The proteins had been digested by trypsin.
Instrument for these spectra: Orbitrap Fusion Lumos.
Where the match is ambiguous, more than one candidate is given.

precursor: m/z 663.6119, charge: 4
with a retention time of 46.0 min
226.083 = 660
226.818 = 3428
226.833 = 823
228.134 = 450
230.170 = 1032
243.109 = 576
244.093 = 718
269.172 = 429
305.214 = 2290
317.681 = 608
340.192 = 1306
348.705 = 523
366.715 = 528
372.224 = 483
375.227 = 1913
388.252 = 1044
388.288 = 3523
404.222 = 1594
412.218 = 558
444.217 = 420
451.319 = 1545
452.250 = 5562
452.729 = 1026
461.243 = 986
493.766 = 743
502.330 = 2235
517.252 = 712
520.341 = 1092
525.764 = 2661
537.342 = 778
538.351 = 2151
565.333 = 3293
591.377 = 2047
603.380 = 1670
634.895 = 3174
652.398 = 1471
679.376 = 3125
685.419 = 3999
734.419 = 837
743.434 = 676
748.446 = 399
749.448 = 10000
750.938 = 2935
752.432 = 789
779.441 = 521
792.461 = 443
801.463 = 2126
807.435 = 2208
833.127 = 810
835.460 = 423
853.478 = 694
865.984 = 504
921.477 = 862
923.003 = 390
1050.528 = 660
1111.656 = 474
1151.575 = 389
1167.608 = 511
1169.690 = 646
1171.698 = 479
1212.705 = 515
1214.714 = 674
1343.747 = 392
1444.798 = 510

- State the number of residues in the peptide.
  Peptide length = 15 residues.

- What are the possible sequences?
  [TMTpro]-M[Oxidation]INQNETMTSK[TMTpro]PNSK[TMTpro] (prob. 99%)

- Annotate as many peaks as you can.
  226.08 internal-NE-H2O
228.13 internal-IN
243.11 internal-NQ
244.09 internal-NE
305.21 tag ion
366.72 y4-NH3^2
375.23 y4^2
451.32 y1
452.25 b1
520.34 y2-H2O
537.34 a2
538.35 y2
565.33 b2
591.38 y5^2
634.90 y6^2
652.40 y3
679.38 b3
685.42 y7^2
743.43 b4-CH4SO
749.45 y4
750.94 y8^2
752.43 internal-MTSK[TMTpro]
779.44 a4
792.46 y9-H2O^2
801.46 y9^2
807.44 b4
865.98 y10^2
921.48 b5
923.00 y11^2
1050.53 b6
1151.58 b7

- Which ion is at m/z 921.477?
  m/z 921.477: b5, the first 5 residues (MINQN), charge 1+.

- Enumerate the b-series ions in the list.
  b1, b2, b3, b4, b5, b6 and b7.